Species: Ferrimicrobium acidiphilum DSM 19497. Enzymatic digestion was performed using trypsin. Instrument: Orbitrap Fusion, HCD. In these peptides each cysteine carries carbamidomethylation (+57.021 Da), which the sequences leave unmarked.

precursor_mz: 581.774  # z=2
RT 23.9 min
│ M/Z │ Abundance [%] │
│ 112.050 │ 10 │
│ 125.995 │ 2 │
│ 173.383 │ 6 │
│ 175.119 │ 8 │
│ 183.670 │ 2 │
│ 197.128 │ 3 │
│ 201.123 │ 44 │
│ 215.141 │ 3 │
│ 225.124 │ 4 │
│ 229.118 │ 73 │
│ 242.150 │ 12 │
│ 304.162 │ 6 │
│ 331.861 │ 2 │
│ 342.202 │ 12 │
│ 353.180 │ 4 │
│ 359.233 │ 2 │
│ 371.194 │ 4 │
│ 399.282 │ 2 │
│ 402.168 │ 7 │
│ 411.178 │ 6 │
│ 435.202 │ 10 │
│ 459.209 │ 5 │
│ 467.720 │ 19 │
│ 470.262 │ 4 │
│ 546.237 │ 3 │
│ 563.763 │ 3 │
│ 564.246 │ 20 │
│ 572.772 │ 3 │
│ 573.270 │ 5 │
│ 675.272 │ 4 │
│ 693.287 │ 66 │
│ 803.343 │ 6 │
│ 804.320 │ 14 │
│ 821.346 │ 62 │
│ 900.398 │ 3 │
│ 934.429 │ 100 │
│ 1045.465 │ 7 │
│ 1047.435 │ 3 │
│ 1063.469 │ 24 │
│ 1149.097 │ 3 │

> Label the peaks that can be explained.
[(175.119, "y1 +R"), (304.162, "y2 +E"), (435.202, "y3 +M"), (564.246, "y4 +E"), (693.287, "y5 +E"), (821.346, "y6 +Q"), (411.178, "y6++"), (934.429, "y7 +L"), (467.720, "y7++"), (1063.469, "y8 +E"), (229.118, "b2 +VE"), (342.202, "b3 +L"), (470.262, "b4 +Q"), (546.237, "y4-H2O"), (675.272, "y5-H2O"), (803.343, "y6-H2O"), (804.320, "y6-NH3"), (402.168, "y6-H2O++"), (459.209, "y7-NH3++"), (1045.465, "y8-H2O"), (201.123, "a2"), (572.772, "precursor-H2O++"), (242.150, "internal-LQ"), (353.180, "internal-ELQ-H2O"), (371.194, "internal-ELQ")]

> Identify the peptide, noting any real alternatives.
- VELQEEMER	0.99

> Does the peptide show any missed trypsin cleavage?
Zero.